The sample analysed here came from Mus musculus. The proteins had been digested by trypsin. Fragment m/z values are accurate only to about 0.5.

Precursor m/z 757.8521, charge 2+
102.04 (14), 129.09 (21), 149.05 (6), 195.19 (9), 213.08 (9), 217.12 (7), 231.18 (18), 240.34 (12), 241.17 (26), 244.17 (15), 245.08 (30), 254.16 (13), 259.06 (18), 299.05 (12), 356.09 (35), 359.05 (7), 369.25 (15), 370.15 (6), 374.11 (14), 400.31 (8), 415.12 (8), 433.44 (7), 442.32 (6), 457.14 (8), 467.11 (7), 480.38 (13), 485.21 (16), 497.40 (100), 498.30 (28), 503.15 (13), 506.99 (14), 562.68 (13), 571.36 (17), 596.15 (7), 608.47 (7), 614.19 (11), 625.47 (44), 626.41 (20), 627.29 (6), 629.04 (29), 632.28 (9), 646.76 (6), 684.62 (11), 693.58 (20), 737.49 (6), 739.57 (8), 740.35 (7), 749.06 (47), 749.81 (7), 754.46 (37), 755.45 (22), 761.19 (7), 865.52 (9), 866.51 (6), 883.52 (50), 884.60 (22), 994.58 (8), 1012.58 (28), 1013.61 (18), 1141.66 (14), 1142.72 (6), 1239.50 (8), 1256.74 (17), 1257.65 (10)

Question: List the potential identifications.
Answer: EEDEEEEKPRPK
Confidence: 0.99

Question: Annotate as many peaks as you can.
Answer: 102.04 = a1; 129.09 = y1-H2O; 231.18 = a2; 241.17 = b2-H2O; 244.17 = y2; 259.06 = b2; 356.09 = b3-H2O; 374.11 = b3; 400.31 = y3; 433.44 = y7-H2O++; 442.32 = y7++; 480.38 = y4-NH3; 485.21 = b4-H2O; 497.40 = y4; 498.30 = y4 M+1; 503.15 = b4; 506.99 = y8++; 571.36 = y9++; 608.47 = y5-NH3; 614.19 = b5-H2O; 625.47 = y5; 626.41 = y5 M+1; 629.04 = y10++; 632.28 = b5; 693.58 = y11++; 737.49 = y6-NH3; 749.06 = prec-H2O++; 754.46 = y6; 755.45 = y6 M+1; 761.19 = b6; 865.52 = y7-H2O; 883.52 = y7; 884.60 = y7 M+1; 994.58 = y8-H2O; 1012.58 = y8; 1013.61 = y8 M+1; 1141.66 = y9; 1142.72 = y9 M+1; 1256.74 = y10; 1257.65 = y10 M+1

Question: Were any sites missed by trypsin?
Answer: Zero.

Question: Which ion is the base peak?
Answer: m/z 497.40 represents y4, namely the last 4 residues (PRPK), charge 1+.